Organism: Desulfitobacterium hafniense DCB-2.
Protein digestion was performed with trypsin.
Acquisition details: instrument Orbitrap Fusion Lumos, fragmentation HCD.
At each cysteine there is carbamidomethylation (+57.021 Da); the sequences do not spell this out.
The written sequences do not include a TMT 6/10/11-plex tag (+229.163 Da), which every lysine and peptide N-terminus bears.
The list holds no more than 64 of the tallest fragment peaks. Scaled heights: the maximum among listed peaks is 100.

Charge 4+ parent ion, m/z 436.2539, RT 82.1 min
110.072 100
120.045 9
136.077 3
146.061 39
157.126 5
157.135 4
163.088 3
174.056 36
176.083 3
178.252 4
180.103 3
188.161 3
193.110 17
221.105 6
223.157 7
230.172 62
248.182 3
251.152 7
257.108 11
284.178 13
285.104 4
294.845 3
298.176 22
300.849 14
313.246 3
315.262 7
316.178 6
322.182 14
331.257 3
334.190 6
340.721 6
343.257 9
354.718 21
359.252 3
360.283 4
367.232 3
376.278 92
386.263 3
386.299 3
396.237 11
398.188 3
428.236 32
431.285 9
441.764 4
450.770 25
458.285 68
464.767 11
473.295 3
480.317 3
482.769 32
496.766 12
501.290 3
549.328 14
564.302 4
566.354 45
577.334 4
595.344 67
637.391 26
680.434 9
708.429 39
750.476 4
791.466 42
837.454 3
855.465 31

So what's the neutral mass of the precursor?
Result 1740.986 Da; calc: (m/z − 1.00728) × 4.

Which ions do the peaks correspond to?
376.28 y1, 566.35 y2, 637.39 y3, 750.48 y4, 343.26 b1, 458.29 b2, 595.34 b3, 298.18 b3^2+, 708.43 b4, 354.72 b4^2+, 855.47 b5, 428.24 b5^2+, 496.77 b6^2+, 359.25 y1-NH3, 549.33 y2-NH3, 367.23 y4-NH3^2+, 577.33 b3-H2O, 791.47 b5-CH4SO, 837.45 b5-H2O, 315.26 a1, 680.43 a4, 223.16 HL-CO internal, 251.15 HL internal, 257.11 M(ox)H-CO internal, 285.10 M(ox)H internal, 398.19 HLM(ox) internal, 110.07 imm(H), 230.17 cleaved tag

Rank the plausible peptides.
IDHLM(ox)HLAW(kyn)K [strong, 90%]

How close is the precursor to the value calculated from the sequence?
With a calculated m/z of 436.2510, the error comes to +6.5 ppm.

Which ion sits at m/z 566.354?
m/z 566.354 is assigned as y2, that is, the last 2 residues (WK), charge 1+.

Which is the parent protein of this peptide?
NADH-quinone oxidoreductase subunit H (nuoH, Q24UB9), residues 316 to 325.

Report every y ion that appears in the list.
y1, y2, y3 and y4.